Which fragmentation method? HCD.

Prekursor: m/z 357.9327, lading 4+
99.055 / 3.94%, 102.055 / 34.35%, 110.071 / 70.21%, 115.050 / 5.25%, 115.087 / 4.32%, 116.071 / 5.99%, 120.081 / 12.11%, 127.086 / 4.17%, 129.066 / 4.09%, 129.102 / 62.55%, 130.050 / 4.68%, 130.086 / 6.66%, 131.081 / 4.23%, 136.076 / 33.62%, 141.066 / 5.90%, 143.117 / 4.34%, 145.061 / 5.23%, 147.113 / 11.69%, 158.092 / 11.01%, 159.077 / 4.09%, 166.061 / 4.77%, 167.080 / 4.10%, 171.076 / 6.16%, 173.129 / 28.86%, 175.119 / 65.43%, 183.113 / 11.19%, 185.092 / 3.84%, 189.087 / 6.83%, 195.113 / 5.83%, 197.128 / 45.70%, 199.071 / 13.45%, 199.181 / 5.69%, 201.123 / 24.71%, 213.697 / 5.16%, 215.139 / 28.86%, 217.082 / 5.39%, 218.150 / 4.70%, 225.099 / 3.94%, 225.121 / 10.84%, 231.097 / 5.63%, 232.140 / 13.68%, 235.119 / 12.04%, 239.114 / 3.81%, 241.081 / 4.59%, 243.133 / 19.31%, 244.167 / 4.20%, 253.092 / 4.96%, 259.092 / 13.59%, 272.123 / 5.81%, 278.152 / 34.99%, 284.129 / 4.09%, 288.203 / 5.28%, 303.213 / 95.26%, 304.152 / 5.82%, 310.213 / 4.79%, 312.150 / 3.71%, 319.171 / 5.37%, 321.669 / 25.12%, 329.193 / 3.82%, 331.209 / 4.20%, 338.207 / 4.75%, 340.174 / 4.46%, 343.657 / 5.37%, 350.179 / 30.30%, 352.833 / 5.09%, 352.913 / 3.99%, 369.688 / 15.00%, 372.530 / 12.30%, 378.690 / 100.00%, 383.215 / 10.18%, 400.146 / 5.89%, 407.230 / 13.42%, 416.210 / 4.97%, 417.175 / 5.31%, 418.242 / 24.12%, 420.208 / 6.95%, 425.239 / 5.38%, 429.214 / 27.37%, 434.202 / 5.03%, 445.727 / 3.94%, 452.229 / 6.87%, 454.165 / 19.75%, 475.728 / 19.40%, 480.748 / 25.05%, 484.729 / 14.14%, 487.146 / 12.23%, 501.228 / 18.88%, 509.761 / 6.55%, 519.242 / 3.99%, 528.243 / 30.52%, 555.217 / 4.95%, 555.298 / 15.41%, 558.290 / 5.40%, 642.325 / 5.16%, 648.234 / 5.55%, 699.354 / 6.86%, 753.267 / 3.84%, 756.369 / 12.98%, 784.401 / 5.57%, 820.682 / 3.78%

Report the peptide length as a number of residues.
Number of residues: 13.

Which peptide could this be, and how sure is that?
* ELISETGGSHDKR - almost certain

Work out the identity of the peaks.
| m/z | ion |
|---|---|
| 175.119 | y1 +R |
| 303.213 | y2 +K |
| 418.242 | y3 +D |
| 555.298 | y4 +H |
| 278.152 | y4^2 |
| 642.325 | y5 +S |
| 321.669 | y5^2 |
| 699.354 | y6 +G |
| 350.179 | y6^2 |
| 756.369 | y7 +G |
| 378.690 | y7^2 |
| 429.214 | y8^2 +T |
| 243.133 | b2 +EL |
| 158.092 | y1-17 |
| 369.688 | y7-18^2 |
| 420.208 | y8-18^2 |
| 484.729 | y9-18^2 |
| 528.243 | y10-18^2 |
| 225.121 | b2-18 |
| 338.207 | b3-18 |
| 425.239 | b4-18 |
| 102.055 | a1 |
| 215.139 | a2 |
| 115.050 | int(GG) |
| 131.081 | int(TG-28) |
| 141.066 | int(TG-18) |
| 145.061 | int(GS) |
| 159.077 | int(TG) |
| 173.129 | int(IS-28) |
| 183.113 | int(IS-18) |
| 189.087 | int(SE-28) |
| 199.071 | int(SE-18) |
| 201.123 | int(IS) |
| 217.082 | int(SE) |
| 225.099 | int(SH) |
| 231.097 | int(ET) |
| 253.092 | int(HD) |
| 110.071 | immonium H |

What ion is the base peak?
The peak at m/z 378.690 comes from y7^2, that is, the last 7 residues (GGSHDKR), charge 2+.